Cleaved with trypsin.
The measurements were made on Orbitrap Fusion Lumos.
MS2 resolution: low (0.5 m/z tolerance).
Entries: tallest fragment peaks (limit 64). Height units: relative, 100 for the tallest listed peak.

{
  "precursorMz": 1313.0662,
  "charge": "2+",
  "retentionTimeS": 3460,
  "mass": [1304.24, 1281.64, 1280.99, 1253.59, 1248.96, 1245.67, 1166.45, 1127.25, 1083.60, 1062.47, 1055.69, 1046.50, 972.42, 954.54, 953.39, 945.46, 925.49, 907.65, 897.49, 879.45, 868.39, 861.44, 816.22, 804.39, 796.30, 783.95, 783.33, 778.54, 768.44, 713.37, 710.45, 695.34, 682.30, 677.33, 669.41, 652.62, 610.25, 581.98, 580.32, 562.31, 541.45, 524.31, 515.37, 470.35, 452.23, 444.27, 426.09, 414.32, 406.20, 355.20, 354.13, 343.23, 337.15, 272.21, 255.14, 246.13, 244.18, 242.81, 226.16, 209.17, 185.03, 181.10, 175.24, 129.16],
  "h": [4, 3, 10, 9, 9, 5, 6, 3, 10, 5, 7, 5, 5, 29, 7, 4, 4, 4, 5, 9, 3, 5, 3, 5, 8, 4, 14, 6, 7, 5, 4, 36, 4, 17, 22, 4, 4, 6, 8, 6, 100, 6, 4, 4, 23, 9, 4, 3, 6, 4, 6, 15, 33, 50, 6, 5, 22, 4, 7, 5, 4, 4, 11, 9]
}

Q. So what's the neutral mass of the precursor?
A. Take the m/z, subtract 1.00728, multiply what remains by 2, and you get 2624.118 Da.

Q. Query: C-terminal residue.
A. Arginine (R)

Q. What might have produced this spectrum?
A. (pyro)-QPQDKDTM(ox)FAFSM(ox)EGNNQPTAPR
Probability: 0.99

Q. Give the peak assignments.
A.
y5 541.45
y2 272.21
b6 695.34
b3 337.15
y9 954.54
b4 452.23
y6 669.41
b6-H2O 677.33
y3 343.23
y7 783.33
y1 175.24
y10 1083.60
y8-H2O 879.45
y4 444.27
b7 796.30
b5 580.32
b5-H2O 562.31
y5-NH3 524.31
y2-NH3 255.14
a9 1062.47
b2 209.17
y8 897.49
a2 181.10
parent-H2O(2+) 1304.24
b8-H2O 925.49

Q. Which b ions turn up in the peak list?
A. b2, b3, b4, b5, b6 and b7.